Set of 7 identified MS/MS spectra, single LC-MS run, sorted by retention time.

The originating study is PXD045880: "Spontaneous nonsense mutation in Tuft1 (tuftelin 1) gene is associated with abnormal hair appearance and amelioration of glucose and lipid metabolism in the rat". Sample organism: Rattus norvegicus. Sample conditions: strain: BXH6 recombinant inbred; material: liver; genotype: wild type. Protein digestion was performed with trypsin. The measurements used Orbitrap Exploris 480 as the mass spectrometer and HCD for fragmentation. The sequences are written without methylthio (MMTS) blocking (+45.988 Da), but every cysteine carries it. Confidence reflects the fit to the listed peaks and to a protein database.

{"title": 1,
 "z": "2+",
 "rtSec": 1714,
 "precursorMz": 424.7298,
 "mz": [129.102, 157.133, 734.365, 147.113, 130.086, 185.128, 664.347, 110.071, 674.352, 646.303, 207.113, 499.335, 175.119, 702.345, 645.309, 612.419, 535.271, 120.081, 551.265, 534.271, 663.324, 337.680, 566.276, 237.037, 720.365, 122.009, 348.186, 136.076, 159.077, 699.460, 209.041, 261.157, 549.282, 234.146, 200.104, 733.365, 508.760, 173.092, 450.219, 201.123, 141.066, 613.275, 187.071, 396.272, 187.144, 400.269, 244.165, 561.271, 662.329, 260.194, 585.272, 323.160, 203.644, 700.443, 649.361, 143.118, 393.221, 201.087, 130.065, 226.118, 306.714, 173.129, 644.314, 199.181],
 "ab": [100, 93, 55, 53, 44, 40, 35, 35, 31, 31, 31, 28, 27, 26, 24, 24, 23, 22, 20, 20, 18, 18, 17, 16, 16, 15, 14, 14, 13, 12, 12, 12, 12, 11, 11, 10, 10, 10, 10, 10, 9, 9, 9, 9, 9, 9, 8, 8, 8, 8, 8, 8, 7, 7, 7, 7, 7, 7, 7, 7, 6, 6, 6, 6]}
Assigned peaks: 122.009 -> a1; 129.102 -> y1-H2O; 130.086 -> y1-NH3; 147.113 -> y1; 209.041 -> a2; 237.037 -> b2; 244.165 -> y2; 306.714 -> y5++; 400.269 -> y3; 499.335 -> y4; 612.419 -> y5; 674.352 -> a6; 702.345 -> b6
Candidate sequences:
1) CSLVRPK | 99%
Precursor error: +5.0 ppm
Intensity explained: 31%
Bonds covered: 5 of 6

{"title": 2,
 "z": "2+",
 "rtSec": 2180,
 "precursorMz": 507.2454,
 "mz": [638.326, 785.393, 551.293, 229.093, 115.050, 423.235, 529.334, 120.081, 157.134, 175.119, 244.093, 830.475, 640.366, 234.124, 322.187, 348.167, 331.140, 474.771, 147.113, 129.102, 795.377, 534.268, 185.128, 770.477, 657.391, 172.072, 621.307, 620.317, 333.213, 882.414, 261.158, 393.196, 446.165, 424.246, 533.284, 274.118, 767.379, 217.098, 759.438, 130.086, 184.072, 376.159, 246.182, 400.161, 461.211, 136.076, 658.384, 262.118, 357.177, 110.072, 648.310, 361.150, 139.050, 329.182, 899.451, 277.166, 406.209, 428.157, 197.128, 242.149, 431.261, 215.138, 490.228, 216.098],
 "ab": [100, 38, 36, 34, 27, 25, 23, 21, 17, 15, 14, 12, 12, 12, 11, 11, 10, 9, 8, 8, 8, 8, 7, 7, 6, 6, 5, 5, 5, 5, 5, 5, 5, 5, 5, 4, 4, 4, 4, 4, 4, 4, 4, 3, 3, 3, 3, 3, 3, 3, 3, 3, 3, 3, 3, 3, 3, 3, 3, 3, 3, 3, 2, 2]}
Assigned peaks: 115.050 -> b2; 120.081 -> imm(F); 172.072 -> GN internal; 175.119 -> y1; 216.098 -> SQ internal; 229.093 -> b3; 234.124 -> NF-CO internal; 262.118 -> NF internal; 322.187 -> y2; 348.167 -> a4; 376.159 -> b4; 406.209 -> y3-NH3; 423.235 -> y3; 446.165 -> b5-NH3; 533.284 -> y4-H2O; 534.268 -> y4-NH3; 551.293 -> y4; 620.317 -> y5-H2O; 638.326 -> y5; 767.379 -> y6-H2O; 785.393 -> y6; 882.414 -> y7-NH3
Candidate sequences:
1) GGNFSQTFR | 99%
Precursor error: +3.6 ppm
Intensity explained: 61%
Bonds covered: 7 of 8

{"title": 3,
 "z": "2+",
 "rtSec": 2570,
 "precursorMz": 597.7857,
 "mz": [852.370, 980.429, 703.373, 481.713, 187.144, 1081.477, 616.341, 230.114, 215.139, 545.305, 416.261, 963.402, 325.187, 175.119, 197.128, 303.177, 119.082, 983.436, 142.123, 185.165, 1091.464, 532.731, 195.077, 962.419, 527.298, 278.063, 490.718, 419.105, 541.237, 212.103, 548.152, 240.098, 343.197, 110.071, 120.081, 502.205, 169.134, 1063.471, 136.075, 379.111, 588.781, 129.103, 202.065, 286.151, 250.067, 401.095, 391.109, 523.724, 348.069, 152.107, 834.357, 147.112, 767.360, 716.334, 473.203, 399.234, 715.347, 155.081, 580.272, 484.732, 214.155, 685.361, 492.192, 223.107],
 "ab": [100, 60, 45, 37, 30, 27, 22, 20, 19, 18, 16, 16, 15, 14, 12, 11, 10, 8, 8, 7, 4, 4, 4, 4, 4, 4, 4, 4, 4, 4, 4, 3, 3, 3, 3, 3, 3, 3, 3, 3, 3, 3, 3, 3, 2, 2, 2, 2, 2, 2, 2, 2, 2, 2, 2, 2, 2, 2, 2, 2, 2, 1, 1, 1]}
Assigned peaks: 175.119 -> y1; 187.144 -> a2; 197.128 -> b2-H2O; 212.103 -> TQ-H2O internal; 215.139 -> b2; 230.114 -> TQ internal; 250.067 -> QC-CO internal; 278.063 -> QC internal; 286.151 -> y2-NH3; 303.177 -> y2; 325.187 -> b3-H2O; 343.197 -> b3; 379.111 -> TQC internal; 399.234 -> y3-NH3; 416.261 -> y3; 481.713 -> y8-H2O++; 490.718 -> y8++; 492.192 -> b4; 527.298 -> y4-H2O; 532.731 -> y9-NH3++; 541.237 -> y9++; 545.305 -> y4; 588.781 -> precursor-H2O++; 616.341 -> y5; 685.361 -> y6-H2O; 703.373 -> y6; 834.357 -> y7-H2O; 852.370 -> y7; 962.419 -> y8-H2O; 963.402 -> y8-NH3; 980.429 -> y8; 1063.471 -> y9-H2O; 1081.477 -> y9
Candidate sequences:
1) ITQCSAEIQR | 99%
Precursor error: +3.0 ppm
Intensity explained: 84%
Bonds covered: 9 of 9

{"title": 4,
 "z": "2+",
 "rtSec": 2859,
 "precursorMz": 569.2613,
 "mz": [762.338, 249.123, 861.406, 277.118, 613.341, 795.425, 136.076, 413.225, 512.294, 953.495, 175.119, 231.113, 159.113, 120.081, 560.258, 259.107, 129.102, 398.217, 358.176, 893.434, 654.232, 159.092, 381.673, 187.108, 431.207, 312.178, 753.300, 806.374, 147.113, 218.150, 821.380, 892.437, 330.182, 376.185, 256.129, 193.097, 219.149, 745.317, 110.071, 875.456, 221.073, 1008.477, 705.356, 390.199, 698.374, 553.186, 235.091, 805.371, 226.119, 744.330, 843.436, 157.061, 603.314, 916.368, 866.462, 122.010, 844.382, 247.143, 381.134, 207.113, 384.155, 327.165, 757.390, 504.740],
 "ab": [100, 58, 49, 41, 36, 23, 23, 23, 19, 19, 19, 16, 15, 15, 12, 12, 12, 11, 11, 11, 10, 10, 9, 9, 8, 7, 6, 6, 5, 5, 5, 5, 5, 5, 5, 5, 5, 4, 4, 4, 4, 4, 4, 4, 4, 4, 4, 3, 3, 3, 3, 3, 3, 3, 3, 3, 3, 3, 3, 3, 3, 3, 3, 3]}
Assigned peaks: 110.071 -> imm(H); 120.081 -> imm(F); 175.119 -> y1; 219.149 -> FV-CO internal; 247.143 -> FV internal; 249.123 -> a2; 259.107 -> b2-H2O; 277.118 -> b2; 312.178 -> y2; 358.176 -> b3-H2O; 376.185 -> b3; 381.673 -> y6++; 413.225 -> y3; 431.207 -> y7++; 504.740 -> y8++; 512.294 -> y4; 560.258 -> precursor-H2O++; 613.341 -> y5; 744.330 -> y6-H2O; 745.317 -> y6-NH3; 762.338 -> y6; 844.382 -> y7-NH3; 861.406 -> y7; 1008.477 -> y8
Candidate sequences:
1) EFVCTVTHR | 99%
Precursor error: -2.3 ppm
Intensity explained: 62%
Bonds covered: 8 of 8

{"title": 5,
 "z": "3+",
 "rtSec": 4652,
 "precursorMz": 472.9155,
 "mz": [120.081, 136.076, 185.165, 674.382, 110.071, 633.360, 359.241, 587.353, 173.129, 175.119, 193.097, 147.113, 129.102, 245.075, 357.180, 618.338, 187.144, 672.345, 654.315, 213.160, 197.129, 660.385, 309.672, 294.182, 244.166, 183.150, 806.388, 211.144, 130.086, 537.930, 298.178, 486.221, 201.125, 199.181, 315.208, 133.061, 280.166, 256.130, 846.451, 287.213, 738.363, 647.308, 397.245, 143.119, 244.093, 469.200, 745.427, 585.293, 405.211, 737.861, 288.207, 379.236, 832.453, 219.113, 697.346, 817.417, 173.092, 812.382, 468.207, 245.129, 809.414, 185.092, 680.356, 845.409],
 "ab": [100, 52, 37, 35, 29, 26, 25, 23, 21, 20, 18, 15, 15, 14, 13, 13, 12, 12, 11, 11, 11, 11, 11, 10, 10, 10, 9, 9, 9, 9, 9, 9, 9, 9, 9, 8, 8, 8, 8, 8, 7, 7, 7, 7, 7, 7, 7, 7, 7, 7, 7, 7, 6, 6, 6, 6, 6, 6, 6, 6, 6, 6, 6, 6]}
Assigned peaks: 175.119 -> y1; 288.207 -> y2; 294.182 -> y5++; 357.180 -> b3; 359.241 -> y3; 468.207 -> b4-H2O; 469.200 -> b4-NH3; 486.221 -> b4; 585.293 -> b5; 587.353 -> y5; 654.315 -> b6-H2O; 674.382 -> y6; 745.427 -> y7; 812.382 -> b8-H2O; 832.453 -> y8
Candidate sequences:
1) QLDEVSASIDALR | 99%
Precursor error: -0.7 ppm
Intensity explained: 23%
Bonds covered: 9 of 12

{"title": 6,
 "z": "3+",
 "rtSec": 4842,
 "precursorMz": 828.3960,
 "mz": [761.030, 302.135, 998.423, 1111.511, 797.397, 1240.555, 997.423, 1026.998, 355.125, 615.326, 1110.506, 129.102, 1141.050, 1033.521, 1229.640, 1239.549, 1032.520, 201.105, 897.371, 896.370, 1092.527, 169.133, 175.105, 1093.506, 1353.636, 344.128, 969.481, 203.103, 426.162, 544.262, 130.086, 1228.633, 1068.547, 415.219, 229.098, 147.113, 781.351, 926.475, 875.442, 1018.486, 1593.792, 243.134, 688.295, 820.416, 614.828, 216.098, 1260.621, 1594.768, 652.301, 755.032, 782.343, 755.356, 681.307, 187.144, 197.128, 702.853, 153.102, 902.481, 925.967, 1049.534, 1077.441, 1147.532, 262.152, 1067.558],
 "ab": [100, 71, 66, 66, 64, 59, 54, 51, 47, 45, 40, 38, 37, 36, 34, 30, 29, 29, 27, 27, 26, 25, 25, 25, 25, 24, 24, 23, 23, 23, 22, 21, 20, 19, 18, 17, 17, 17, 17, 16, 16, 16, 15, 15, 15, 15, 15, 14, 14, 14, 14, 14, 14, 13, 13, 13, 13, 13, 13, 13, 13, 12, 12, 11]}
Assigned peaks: 129.102 -> y1-H2O; 130.086 -> y1-NH3; 147.113 -> y1; 175.105 -> a2; 203.103 -> b2; 344.128 -> PMD internal; 681.307 -> y6; 761.030 -> y21+++; 797.397 -> y14++; 875.442 -> y16++; 925.967 -> y17++; 926.475 -> y17++ iso1; 969.481 -> y18++; 1018.486 -> y9; 1026.998 -> y19++; 1092.527 -> y20++; 1141.050 -> y21++; 1147.532 -> y10; 1260.621 -> y11; 1593.792 -> y14
Candidate sequences:
1) TTPMDSTGVPHVLEHTVLCGSQK | 99%
Precursor error: +0.3 ppm
Intensity explained: 33%
Bonds covered: 12 of 22

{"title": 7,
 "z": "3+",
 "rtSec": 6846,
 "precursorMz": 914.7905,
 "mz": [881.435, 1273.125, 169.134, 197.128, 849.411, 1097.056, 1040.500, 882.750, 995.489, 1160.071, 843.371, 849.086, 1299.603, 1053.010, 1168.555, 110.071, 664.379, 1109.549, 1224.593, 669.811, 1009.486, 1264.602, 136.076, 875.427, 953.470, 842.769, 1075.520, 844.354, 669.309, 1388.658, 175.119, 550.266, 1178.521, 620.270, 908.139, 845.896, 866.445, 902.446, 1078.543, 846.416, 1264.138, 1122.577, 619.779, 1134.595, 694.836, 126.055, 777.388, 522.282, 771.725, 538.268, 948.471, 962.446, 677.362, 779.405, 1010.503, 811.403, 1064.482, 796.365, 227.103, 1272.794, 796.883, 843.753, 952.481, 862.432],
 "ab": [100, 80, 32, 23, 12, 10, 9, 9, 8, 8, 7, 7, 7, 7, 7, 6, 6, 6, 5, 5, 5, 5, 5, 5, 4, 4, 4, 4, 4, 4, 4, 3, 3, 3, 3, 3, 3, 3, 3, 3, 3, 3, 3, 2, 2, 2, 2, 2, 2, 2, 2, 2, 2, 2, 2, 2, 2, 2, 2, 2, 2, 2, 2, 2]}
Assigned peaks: 110.071 -> imm(H); 136.076 -> imm(Y); 175.119 -> y1; 550.266 -> b5; 694.836 -> y10++; 796.365 -> y12-NH3++; 845.896 -> y13-NH3++; 862.432 -> y6; 881.435 -> y14-NH3++; 1009.486 -> y7; 1075.520 -> b19-H2O++; 1097.056 -> y18++; 1122.577 -> y8; 1134.595 -> b11; 1388.658 -> y10
Candidate sequences:
1) SEPVHPFGLAVYGEHIFWTDWVR | 90%
Precursor error: +3.9 ppm
Intensity explained: 32%
Bonds covered: 7 of 22